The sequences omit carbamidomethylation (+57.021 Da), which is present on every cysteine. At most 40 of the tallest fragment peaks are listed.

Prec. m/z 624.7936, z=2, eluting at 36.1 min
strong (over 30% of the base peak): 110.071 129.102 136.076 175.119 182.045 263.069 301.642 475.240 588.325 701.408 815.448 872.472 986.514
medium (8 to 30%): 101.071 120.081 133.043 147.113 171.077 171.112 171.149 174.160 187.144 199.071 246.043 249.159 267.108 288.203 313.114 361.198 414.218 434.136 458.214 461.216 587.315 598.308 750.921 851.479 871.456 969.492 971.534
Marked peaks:
588.325	y4+
986.514	y8+
475.240	y3+
872.472	y7+
175.119	y1+
263.069	b2+
701.408	y5+
815.448	y6+
361.198	y2+
969.492	y8-NH3+
199.071	b2-CH4SO+
313.114	b3-CH4SO+
434.136	b4+
458.214	y3-NH3+
Possible sequences:
1. DM[+15.9949]NGNIINWR [almost certain]
Chemical formula: C52H81N17O17S
Error: +0.8 ppm
Precursor neutral mass: 1247.573 Da
Order not shown by the fragments: D1-M2

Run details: Organism of origin: Xenopus laevis. Sample details: material: calvaria bone (frontoparietal); time: stage NF60 (metamorphic tadpole). The sample was digested using trypsin. Peptides were fragmented with HCD and the spectra were recorded on Q Exactive HF-X.